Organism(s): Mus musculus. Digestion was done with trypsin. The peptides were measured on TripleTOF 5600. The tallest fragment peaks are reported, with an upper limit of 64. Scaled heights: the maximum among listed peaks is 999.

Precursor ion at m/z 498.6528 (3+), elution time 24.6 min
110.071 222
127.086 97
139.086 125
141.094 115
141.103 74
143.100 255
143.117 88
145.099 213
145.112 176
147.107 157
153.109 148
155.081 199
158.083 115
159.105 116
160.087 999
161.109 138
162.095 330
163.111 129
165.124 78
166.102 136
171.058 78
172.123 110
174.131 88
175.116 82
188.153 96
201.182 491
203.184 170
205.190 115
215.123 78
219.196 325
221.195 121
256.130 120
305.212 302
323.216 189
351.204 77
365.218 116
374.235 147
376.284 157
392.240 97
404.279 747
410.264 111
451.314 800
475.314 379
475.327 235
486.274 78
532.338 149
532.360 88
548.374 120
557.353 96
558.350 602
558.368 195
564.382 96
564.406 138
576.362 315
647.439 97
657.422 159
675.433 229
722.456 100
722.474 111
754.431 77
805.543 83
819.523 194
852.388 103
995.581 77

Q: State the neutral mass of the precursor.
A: 1492.937 Da, i.e. (m/z − 1.00728) × 3.

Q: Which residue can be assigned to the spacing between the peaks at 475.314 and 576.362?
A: Delta = 101.048; match: threonine (T) (residue mass 101.048).

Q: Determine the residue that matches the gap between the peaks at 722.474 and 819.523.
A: Peak-to-peak difference 97.049; matches proline (P), residue mass 97.053.

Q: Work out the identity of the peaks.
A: 256.130 -> int(PGT), 305.212 -> tag ion, 376.284 -> a1, 404.279 -> b1, 410.264 -> y5^2, 451.314 -> y1, 475.314 -> b2, 548.374 -> a3, 558.350 -> b3-H2O, 564.406 -> y2, 576.362 -> b3, 647.439 -> y3-H2O, 657.422 -> b4-H2O, 675.433 -> b4, 722.474 -> y4, 819.523 -> y5

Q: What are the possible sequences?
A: [+304.2054]-VATVPGTLK[+304.2054]
Probability correct: 99%
Other possibilities: -